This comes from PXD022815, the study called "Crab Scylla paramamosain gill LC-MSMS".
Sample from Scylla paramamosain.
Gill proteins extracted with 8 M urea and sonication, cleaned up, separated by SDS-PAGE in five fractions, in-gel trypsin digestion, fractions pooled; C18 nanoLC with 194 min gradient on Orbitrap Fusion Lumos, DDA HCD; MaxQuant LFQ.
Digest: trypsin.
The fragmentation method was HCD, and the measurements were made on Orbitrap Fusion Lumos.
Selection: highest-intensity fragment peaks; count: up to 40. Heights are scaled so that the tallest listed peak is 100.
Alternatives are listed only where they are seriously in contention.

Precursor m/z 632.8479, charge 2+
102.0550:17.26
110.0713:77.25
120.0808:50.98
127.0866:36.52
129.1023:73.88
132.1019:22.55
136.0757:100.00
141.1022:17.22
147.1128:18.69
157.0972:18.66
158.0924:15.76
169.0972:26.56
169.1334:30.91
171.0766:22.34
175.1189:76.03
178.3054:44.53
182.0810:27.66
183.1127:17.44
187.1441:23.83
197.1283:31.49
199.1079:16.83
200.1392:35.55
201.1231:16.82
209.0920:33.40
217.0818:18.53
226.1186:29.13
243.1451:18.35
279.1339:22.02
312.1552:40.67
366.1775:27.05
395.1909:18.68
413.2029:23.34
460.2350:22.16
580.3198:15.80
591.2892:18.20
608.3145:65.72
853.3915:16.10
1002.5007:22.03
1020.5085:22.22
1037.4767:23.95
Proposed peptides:
- NKVEHPVDTIL, confident, 98%
Mods: none
Molecular formula: C56H93N15O18
Theoretical neutral mass: 1263.6823 Da
Mass error: -0.8 ppm
Bond coverage: 5 of 10
Species: Scylla paramamosain
Precursor neutral mass: 1263.681 Da
Peptide ends: one end was not made by the enzyme
Explained peaks: 102.0550 -> imm. E | 110.0713 -> imm. H | 132.1019 -> y1 | 226.1186 -> b2-NH3 | 243.1451 -> b2 | 312.1552 -> internal-PVD | 366.1775 -> internal-VEH | 413.2029 -> internal-PVDT | 460.2350 -> b8++ | 580.3198 -> a5 | 591.2892 -> b5-NH3 | 608.3145 -> b5 | 1002.5007 -> b9-H2O | 1020.5085 -> b9